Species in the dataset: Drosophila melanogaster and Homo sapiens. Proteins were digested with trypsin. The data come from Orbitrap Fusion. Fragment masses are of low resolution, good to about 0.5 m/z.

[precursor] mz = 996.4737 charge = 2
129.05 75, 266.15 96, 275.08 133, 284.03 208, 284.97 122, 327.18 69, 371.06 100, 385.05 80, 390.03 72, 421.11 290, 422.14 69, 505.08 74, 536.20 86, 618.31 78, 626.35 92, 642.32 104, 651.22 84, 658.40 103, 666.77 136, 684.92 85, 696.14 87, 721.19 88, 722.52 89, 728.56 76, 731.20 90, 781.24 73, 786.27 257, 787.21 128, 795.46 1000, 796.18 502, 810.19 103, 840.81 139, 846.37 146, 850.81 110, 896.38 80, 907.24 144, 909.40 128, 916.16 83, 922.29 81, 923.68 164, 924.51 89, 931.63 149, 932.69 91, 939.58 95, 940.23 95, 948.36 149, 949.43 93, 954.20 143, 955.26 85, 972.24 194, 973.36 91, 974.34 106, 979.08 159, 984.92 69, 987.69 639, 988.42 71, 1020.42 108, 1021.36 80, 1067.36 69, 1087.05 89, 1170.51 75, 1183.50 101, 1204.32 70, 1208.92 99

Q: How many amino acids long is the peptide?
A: 17 residues.

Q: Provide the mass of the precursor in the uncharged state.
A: First m/z − 1.00728, then × 2: 1990.933 Da.

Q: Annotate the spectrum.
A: 129.05 is y1-H2O; 266.15 is y2-H2O; 284.03 is y2; 385.05 is b4-H2O; 421.11 is y3; 422.14 is y3 isotope; 536.20 is y4; 642.32 is b7; 696.14 is y5; 786.27 is b14 2+ or y13-H2O 2+; 795.46 is y13 2+; 896.38 is y15 2+; 907.24 is b9; 972.24 is y7; 973.36 is y7 isotope; 987.69 is parent-H2O 2+; 1020.42 is b10; 1021.36 is b10 isotope; 1067.36 is y8-H2O; 1183.50 is b11; 1204.32 is y9-H2O

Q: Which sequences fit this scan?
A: LSSDPAAQHIYIC(cam)DHHK, probability 99%

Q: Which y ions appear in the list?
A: y2, y3, y4, y5, y7, y13 and y15.

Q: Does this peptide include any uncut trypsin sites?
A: None were missed.